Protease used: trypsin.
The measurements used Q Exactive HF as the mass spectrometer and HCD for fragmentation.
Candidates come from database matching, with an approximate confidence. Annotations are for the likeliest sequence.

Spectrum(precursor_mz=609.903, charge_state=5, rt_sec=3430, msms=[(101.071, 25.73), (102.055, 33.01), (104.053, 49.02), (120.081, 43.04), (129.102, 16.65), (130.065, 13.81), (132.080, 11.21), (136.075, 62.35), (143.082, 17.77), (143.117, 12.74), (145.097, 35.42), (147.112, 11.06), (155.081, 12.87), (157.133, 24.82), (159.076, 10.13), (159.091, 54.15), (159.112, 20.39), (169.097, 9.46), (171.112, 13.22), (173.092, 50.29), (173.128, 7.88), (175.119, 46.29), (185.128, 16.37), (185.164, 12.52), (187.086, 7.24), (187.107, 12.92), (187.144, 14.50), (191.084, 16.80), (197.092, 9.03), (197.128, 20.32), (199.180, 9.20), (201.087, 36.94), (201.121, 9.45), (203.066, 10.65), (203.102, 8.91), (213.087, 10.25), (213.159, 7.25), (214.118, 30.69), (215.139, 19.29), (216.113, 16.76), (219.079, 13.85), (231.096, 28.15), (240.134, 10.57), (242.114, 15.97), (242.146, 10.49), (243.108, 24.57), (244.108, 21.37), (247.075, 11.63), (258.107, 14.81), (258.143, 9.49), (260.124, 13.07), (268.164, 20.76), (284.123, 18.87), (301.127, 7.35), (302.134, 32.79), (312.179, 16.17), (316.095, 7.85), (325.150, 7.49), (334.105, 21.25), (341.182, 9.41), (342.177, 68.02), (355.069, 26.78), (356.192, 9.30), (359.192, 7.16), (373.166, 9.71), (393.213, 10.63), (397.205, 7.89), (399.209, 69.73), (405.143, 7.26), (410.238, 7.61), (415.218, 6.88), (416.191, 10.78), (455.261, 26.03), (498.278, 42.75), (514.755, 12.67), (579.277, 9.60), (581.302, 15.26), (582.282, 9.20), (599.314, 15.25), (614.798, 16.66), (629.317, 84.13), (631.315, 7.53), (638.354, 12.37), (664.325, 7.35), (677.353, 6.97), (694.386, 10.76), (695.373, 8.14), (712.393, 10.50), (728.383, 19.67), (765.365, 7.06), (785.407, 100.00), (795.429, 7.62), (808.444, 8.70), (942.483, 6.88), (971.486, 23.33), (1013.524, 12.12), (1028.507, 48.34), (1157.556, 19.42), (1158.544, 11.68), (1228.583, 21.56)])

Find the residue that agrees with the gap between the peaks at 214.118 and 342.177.
The gap comes to 128.059. The residue that fits is glutamine (Q), residue mass 128.059.

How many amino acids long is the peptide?
A total of 29 residues.

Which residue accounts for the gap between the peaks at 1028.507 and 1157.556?
The distance between the peaks is 129.049, which fits the residue mass of glutamate (E), 129.043.

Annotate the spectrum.
* 175.12 = y1+
* 312.18 = y2+
* 399.21 = y3+
* 498.28 = y4+
* 629.32 = y5+
* 728.38 = y6+
* 785.41 = y7+
* 971.49 = y8+
* 1028.51 = y9+
* 514.76 = y9++
* 1157.56 = y10+
* 579.28 = y10++
* 1228.58 = y11+
* 614.80 = y11++
* 664.33 = y12++
* 765.37 = y14++
* 214.12 = b2+
* 342.18 = b3+
* 455.26 = b4+
* 599.31 = b6+
* 712.39 = b7+
* 942.48 = b9+
* 1013.52 = b10+
* 1158.54 = y22-H2O++
* 197.09 = b2-NH3+
* 325.15 = b3-NH3+
* 581.30 = b6-H2O+
* 582.28 = b6-NH3+
* 694.39 = b7-H2O+
* 695.37 = b7-NH3+
* 795.43 = b8-H2O+
* 143.12 = internal IG-CO
* 145.10 = internal TA-CO
* 155.08 = internal TA-H2O
* 157.13 = internal AI-CO
* 159.08 = internal AS
* 159.11 = internal SV-CO
* 169.10 = internal SV-H2O
* 171.11 = internal IG
* 173.09 = internal TA
* 173.13 = internal SI-CO
* 185.13 = internal AI
* 187.11 = internal SV
* 187.14 = internal IT-CO
* 191.08 = internal SM-CO
* 197.13 = internal IT-H2O
* 201.09 = internal EA
* 201.12 = internal SI
* 203.07 = internal DS
* 203.10 = internal TE-CO
* 213.09 = internal TE-H2O
* 215.14 = internal IT
* 216.11 = internal GW-CO
* 219.08 = internal SM
* 231.10 = internal TE
* 240.13 = internal IGS-H2O
* 242.11 = internal TAS-H2O
* 243.11 = internal NQ
* 244.11 = internal GW
* 247.08 = internal MD
* 258.11 = internal AEG
* 258.14 = internal IGS
* 260.12 = internal TAS
* 284.12 = internal TEA-H2O
* 301.13 = internal GWG
* 302.13 = internal TEA
* 316.10 = internal SMD-H2O
* 334.11 = internal SMD
* 356.19 = internal NQI
* 359.19 = internal GSIT
* 405.14 = internal ASMD
* 415.22 = internal ITEA
* 101.07 = immonium Q
* 102.06 = immonium E
* 104.05 = immonium M
* 159.09 = immonium W

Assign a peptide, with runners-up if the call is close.
VNQIGSITEAITASMDSVAEGWGVMVSHR, almost certain, 99%

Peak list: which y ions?
y1, y2, y3, y4, y5, y6, y7, y8, y9, y10, y11, y12 and y14.

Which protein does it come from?
phosphopyruvate hydratase (PCOR1329_LOCUS25893, A0ABN9S2A9, Prorocentrum cordatum), residues 297 to 325.

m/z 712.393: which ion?
The peak at m/z 712.393 is the ion b7+, which here means the first 7 residues (VNQIGSI), charge 1+.

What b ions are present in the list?
b2, b3, b4, b6, b7, b9 and b10.